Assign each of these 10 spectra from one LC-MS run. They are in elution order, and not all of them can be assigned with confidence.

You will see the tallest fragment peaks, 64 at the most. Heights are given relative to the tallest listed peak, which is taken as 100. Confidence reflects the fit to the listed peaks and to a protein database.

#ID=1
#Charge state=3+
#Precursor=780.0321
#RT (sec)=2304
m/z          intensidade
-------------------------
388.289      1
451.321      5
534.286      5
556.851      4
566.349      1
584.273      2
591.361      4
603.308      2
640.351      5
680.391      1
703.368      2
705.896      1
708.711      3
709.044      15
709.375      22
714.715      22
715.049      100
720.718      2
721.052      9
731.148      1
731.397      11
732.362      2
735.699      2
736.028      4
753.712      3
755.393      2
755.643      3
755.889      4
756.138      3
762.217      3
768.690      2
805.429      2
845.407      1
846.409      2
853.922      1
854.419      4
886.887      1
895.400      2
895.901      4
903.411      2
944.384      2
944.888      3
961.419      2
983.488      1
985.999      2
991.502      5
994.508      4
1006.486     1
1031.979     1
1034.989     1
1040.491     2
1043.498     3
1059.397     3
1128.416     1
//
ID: (tmtpro)-NDS(ph)ENDS(ph)K(tmtpro)NDK(tmtpro)
Probability: 90%
Identified fragments: 451.321 (y1+); 534.286 (b2+); 640.351 (y5++); 591.361 (y5-H3PO4++); 556.851 (y4++); 1059.397 (b6+); 961.419 (b6-H3PO4+); 895.400 (b10-H3PO4++); 603.308 (b3-H3PO4+); 705.896 (y7-H3PO4++); 853.922 (y9-H3PO4++); 1128.416 (b7-H3PO4+); 680.391 (y3+); 566.349 (y2+)

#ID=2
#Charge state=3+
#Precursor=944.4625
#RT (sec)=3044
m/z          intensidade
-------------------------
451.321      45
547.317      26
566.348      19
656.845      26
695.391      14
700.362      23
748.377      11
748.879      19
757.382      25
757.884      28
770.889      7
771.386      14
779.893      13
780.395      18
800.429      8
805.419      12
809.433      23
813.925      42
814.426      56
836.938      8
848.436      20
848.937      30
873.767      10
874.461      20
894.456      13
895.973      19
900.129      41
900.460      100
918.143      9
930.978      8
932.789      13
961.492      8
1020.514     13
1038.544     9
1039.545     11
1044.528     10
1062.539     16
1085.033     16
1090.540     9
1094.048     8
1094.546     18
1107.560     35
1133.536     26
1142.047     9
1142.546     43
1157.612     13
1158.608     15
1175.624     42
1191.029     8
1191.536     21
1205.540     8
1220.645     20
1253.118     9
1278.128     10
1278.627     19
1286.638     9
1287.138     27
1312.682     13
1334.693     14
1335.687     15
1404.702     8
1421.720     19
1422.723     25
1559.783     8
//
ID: (tmtpro)-NQPTESTLHSNLS(ph)QTNEDK(tmtpro)
Probability: 95%
Identified fragments: 814.426 (b12++ 13C); 451.321 (y1+); 1175.624 (b8+); 813.925 (b12++); 1107.560 (y7-H3PO4+); 848.937 (b13-H3PO4++ 13C); 757.884 (b11++ 13C); 656.845 (b9++); 547.317 (b2+); 1422.723 (y10-H3PO4+ 13C); 757.382 (b11++); 809.433 (y4+); 700.362 (b10++); 1220.645 (y8-H3PO4+); 874.461 (b5+); 848.436 (b13-H3PO4++); 566.348 (y2+); 748.879 (b11-H2O++ 13C); 1421.720 (y10-H3PO4+); 1094.546 (y17-H3PO4++ 13C); 780.395 (y11-H3PO4++ 13C); 1062.539 (b7+); 1335.687 (y9-H3PO4+ 13C); 1158.608 (b8-NH3+); 1334.693 (y9-H3PO4+); 695.391 (y3+); 779.893 (y11-H3PO4++); 1157.612 (b8-H2O+); 1312.682 (b9+); 805.419 (b12-NH3++); 748.377 (b11-H2O++); 1039.545 (y6+ 13C); 1044.528 (b7-H2O+); 1038.544 (y6+); 1142.047 (b18-H3PO4++); 1094.048 (y17-H3PO4++); 961.492 (b6+); 1205.540 (y7+); 1191.029 (b18++)

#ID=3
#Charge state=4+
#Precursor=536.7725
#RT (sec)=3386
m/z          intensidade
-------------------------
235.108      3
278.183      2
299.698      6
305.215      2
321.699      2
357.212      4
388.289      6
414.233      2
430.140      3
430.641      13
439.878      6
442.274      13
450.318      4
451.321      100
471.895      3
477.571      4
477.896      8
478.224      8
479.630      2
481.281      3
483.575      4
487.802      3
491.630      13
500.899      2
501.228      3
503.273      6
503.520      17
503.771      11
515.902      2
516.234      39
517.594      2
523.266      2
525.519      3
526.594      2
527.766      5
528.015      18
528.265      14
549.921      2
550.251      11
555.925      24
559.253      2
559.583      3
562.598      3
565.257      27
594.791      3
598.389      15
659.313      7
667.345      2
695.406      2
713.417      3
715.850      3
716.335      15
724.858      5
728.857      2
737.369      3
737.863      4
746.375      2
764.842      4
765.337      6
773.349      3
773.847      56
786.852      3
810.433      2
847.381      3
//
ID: (tmtpro)-HMTMRY(ph)IDNFK(tmtpro)
Probability: 45%
Other contenders: (tmtpro)-HMT(ph)MRYIDNFK(tmtpro) (confidence 45%)
Localization is not certain.
Identified fragments under the best match: 451.321 (y1+); 773.847 (b9++); 516.234 (b9+++); 565.257 (b10+++); 598.389 (y2+); 442.274 (b1+); 478.224 (b8+++); 659.313 (b7++); 299.698 (y2++); 439.878 (b7+++); 765.337 (b9-NH3++); 764.842 (b9-H2O++); 847.381 (b10++); 414.233 (y4++); 305.215 (intact tag); 695.406 (y3-NH3+); 810.433 (y4-NH3+)

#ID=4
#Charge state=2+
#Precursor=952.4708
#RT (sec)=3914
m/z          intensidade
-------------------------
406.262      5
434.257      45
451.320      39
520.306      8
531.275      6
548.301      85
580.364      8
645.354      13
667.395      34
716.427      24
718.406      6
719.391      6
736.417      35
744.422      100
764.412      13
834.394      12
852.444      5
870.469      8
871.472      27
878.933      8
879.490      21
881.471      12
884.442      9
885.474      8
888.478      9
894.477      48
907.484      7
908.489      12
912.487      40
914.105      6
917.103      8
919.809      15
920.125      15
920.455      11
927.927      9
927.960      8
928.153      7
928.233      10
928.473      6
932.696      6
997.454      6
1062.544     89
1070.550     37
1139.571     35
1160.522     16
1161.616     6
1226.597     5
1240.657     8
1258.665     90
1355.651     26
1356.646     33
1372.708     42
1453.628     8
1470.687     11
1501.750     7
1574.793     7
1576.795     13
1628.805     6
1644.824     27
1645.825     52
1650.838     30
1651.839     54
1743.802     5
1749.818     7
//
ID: (tmtpro)-ENPVYYS(ph)SEK(tmtpro)
Probability: 90%
Other contenders: (tmtpro)-ENPVYYSS(ph)EK(tmtpro) (confidence 5%)
Localization is not certain.
Identified fragments under the best match: 744.422 (b4+); 1258.665 (y8-H3PO4+); 1062.544 (y6-H3PO4+); 548.301 (b2+); 434.257 (b1+); 1372.708 (y9-H3PO4+); 451.320 (y1+); 1070.550 (b6+); 736.417 (y4-H3PO4+); 1139.571 (b7-H3PO4+); 667.395 (y3+); 1356.646 (y8+); 1355.651 (b9-H3PO4+); 716.427 (a4+); 879.490 (a5+); 1160.522 (y6+); 645.354 (b3+); 834.394 (y4+); 1470.687 (y9+); 1453.628 (b9+); 580.364 (y2+); 520.306 (a2+); 907.484 (b5+); 1161.616 (y7-H3PO4+); 997.454 (y5+); 531.275 (b2-NH3+); 406.262 (a1+); 1226.597 (b8-H3PO4+)

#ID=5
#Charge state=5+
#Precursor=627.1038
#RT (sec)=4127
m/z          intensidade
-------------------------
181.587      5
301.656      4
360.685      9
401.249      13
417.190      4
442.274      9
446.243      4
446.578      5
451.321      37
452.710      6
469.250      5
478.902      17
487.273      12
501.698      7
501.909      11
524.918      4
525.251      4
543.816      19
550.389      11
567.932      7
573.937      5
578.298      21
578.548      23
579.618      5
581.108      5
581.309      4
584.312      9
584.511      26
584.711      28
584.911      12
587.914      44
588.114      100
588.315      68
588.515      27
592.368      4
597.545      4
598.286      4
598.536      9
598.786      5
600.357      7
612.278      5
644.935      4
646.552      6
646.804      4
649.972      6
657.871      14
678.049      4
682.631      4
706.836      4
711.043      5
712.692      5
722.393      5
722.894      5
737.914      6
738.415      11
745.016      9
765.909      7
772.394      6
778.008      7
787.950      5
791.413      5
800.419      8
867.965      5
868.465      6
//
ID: (tmtpro)-HYDS(ph)DK(tmtpro)S(ph)SEDIIGDNHVK(tmtpro)
Probability: 60%
Other contenders: (tmtpro)-HYDS(ph)DK(tmtpro)SS(ph)EDIIGDNHVK(tmtpro) (confidence 30%)
Localization is not certain.
Identified fragments under the best match: 451.321 (y1+); 543.816 (y7++); 478.902 (b6+++); 657.871 (y9++); 401.249 (y4++); 487.273 (y6++); 550.389 (y2+); 442.274 (b1+); 360.685 (b3++); 800.419 (y12-H3PO4++); 600.357 (y8++); 765.909 (y11++); 501.698 (b5++); 452.710 (b5-H3PO4++); 722.894 (y10++ 13C); 722.393 (y10++); 644.935 (b10+++); 682.631 (b11+++)

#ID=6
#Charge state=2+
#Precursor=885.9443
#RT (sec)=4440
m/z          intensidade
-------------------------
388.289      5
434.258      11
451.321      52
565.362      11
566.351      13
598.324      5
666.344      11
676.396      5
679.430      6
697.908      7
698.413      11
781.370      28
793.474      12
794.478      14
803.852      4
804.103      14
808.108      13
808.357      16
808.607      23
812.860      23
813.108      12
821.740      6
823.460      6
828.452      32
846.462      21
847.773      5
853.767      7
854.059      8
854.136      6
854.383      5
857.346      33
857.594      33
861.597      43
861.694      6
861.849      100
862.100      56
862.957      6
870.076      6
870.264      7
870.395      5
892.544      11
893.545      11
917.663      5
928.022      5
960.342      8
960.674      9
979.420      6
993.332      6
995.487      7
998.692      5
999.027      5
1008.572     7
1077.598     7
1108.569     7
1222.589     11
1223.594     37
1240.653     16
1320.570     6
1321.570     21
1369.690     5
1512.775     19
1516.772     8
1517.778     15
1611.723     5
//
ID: (tmtpro)-EYS(ph)DVNIDK(tmtpro)
Probability: 99%
Identified fragments: 451.321 (y1+); 781.370 (b4-H3PO4+); 566.351 (y2+); 793.474 (y4+); 893.545 (y5+ 13C); 434.258 (b1+); 666.344 (b3-H3PO4+); 1222.589 (b8-H3PO4+); 892.544 (y5+); 1320.570 (b8+); 679.430 (y3+)

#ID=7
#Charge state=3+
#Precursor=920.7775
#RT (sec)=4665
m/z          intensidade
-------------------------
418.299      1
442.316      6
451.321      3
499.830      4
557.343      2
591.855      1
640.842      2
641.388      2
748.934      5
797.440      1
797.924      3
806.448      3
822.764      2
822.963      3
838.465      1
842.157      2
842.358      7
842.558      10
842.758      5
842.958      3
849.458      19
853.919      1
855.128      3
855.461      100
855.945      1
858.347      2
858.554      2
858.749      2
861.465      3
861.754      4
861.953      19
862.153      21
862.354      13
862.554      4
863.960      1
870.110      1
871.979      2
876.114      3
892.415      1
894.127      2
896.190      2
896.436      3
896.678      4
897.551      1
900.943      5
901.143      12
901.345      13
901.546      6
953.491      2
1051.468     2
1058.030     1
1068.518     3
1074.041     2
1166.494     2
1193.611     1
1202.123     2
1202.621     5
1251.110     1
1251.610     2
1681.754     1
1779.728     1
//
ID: (tmtpro)-LS(ph)TYSDDTNVS(ph)DDK(tmtpro)K(tmtpro)
Probability: 35%
Other contenders: (tmtpro)-LSTYS(ph)DDTNVS(ph)DDK(tmtpro)K(tmtpro) (confidence 35%); (tmtpro)-LST(ph)YSDDTNVS(ph)DDK(tmtpro)K(tmtpro) (confidence 20%)
Localization is not certain.
Identified fragments under the best match: 442.316 (y2++); 748.934 (y8-H3PO4++); 499.830 (y3++); 806.448 (y9-H3PO4++); 797.924 (y8++); 451.321 (y1+); 1068.518 (b7-H3PO4+); 1166.494 (b7+); 1051.468 (b6+); 557.343 (y4++); 641.388 (y6-H3PO4++); 953.491 (b6-H3PO4+); 640.842 (y5++); 863.960 (y10-H3PO4++); 591.855 (y5-H3PO4++); 418.299 (b1+); 838.465 (b5-H3PO4+); 1779.728 (b13-H3PO4+)

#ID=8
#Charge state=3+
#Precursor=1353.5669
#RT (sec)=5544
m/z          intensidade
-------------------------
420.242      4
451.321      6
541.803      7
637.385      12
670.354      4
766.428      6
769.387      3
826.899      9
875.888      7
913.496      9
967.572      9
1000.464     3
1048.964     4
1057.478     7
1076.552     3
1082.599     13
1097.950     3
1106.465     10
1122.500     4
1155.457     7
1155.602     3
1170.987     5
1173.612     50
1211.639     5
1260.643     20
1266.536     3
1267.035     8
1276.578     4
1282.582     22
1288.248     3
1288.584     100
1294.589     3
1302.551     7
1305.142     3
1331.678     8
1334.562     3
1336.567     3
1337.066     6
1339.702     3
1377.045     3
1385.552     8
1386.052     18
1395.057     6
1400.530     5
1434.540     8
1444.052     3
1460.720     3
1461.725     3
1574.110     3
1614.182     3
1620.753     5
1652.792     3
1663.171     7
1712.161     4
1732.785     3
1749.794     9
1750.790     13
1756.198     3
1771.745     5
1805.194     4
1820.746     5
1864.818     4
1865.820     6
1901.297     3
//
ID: (tmtpro)-DK(tmtpro)DDEQS(ph)EDS(ph)NYDEC(cam)EASPYFEGEK(tmtpro)
Probability: 90%
Other contenders: (tmtpro)-DK(tmtpro)DDEQS(ph)EDSNY(ph)DEC(cam)EASPYFEGEK(tmtpro) (confidence 5%)
Localization is not certain.
Identified fragments under the best match: 1173.612 (y7+); 1260.643 (y8+); 1750.790 (y12+ 13C); 1082.599 (b4+); 637.385 (y3+); 1106.465 (b13-H3PO4++); 826.899 (b9-H3PO4++); 913.496 (y5+); 1749.794 (y12+); 967.572 (b3+); 1331.678 (y9+); 1434.540 (b18-H2O++); 875.888 (b9++); 1155.457 (b13++); 541.803 (b4++); 766.428 (y4+); 1865.820 (y13+ 13C); 451.321 (y1+); 1620.753 (y11+); 1170.987 (b14-H3PO4++); 1211.639 (b5+); 1864.818 (y13+); 670.354 (b6++); 420.242 (b1+); 1076.552 (y6+); 769.387 (b8-H3PO4++); 1339.702 (b6+); 1097.950 (b12++); 1652.792 (b9-H3PO4+); 1461.725 (y10+ 13C); 1460.720 (y10+); 1155.602 (y7-H2O+)

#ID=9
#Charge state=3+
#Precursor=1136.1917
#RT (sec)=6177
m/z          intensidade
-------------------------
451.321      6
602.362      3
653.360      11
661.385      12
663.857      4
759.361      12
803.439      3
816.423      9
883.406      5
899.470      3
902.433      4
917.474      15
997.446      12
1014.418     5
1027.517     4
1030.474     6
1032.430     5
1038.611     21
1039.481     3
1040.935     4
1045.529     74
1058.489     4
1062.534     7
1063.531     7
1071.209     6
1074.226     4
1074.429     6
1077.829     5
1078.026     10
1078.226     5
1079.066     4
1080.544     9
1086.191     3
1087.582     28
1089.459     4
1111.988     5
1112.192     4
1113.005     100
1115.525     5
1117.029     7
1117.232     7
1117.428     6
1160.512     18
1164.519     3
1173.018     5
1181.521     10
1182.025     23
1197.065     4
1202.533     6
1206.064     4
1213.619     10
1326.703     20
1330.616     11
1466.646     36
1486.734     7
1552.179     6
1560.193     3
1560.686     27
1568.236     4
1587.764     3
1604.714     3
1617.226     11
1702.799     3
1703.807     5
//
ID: (tmtpro)-NAYYTQPALC(cam)TDTGSEGIYNS(ph)NSNIIR
Probability: 80%
Other contenders: (tmtpro)-NAYYTQPALC(cam)TDTGSEGIYNSNS(ph)NIIR (confidence 20%)
Localization is not certain.
Identified fragments under the best match: 1045.529 (b6+); 1182.025 (y21++ 13C); 1326.703 (b9+); 1160.512 (y9+); 917.474 (b5+); 997.446 (y8+); 1330.616 (y11+); 653.360 (b3+); 1213.619 (b8+); 1181.521 (y21++); 816.423 (b4+); 1063.531 (y9-H3PO4+ 13C); 1486.734 (b10+); 1062.534 (y9-H3PO4+); 1703.807 (b12+ 13C); 1173.018 (y21-NH3++); 1032.430 (y18-NH3++); 883.406 (y7+); 1040.935 (y18++); 1027.517 (b6-H2O+); 602.362 (y5+); 1702.799 (b12+)

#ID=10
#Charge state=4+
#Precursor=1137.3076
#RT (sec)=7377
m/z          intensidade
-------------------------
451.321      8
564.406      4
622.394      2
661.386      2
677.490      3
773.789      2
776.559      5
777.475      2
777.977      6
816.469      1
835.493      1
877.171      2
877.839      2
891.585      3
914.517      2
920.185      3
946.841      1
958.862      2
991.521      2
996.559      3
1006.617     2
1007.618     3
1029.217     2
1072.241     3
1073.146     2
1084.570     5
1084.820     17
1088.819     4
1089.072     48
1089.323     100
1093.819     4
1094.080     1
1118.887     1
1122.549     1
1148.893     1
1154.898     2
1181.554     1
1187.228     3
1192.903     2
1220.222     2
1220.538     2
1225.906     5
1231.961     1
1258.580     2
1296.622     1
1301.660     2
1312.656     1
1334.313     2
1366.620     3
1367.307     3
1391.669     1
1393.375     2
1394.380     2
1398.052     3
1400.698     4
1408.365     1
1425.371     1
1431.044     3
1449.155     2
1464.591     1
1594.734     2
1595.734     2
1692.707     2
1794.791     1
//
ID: (tmtpro)-LNEFES(ph)DEDIDELS(ph)ESK(tmtpro)EDK(tmtpro)DDDVLIK(tmtpro)
Probability: 40%
Other contenders: (tmtpro)-LNEFES(ph)DEDIDELSES(ph)K(tmtpro)EDK(tmtpro)DDDVLIK(tmtpro) (confidence 35%); (tmtpro)-LNEFESDEDIDELS(ph)ES(ph)K(tmtpro)EDK(tmtpro)DDDVLIK(tmtpro) (confidence 15%)
Localization is not certain.
Identified fragments under the best match: 451.321 (y1+); 776.559 (y4+); 564.406 (y2+); 891.585 (y5+); 677.490 (y3+); 1007.618 (y6+ 13C); 777.475 (y8++); 1006.617 (y6+); 661.386 (b3+)

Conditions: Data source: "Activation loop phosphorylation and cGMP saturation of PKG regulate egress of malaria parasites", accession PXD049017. The sample was sourced from Plasmodium falciparum 3D7. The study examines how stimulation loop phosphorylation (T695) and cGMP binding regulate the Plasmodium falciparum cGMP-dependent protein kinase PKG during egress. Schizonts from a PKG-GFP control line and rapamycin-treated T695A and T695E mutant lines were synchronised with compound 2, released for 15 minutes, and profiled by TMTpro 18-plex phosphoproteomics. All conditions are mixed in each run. The sample: strain: 3D7; material: schizonts; treatment: compound 2 for 2 h then washout for 15 min; extract: phosphopeptides (SMOAC TiO2 and Fe-NTA), high pH reversed-phase fraction; tmt mix: PKG-GFP control, pkg T695A and pkg T695E lines (rapamycin treated), 3 biological x 2 technical replicates; fraction: 4. Peptides were generated by digestion with trypsin. Measured on Orbitrap Eclipse (CID).